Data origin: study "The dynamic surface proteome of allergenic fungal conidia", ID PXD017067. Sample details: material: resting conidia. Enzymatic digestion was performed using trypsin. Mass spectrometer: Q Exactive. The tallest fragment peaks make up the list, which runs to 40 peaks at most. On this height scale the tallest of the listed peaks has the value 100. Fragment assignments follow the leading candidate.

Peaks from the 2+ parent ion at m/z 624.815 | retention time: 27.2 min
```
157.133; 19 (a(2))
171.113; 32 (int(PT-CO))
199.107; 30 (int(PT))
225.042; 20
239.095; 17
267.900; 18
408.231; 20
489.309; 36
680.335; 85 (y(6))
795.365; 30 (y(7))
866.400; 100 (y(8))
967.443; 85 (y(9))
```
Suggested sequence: AIPTADAEAYAR
Chance of being right: 0.90
Modified residues: none
Formula: C54H85N15O19
Bond coverage: 4 of 11
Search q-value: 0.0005
Protein: RAB GTPase Ypt5, putative (AFUA_4G08040, Q4WP50)
Residues whose order the peaks leave open: A1-P3, A7-R12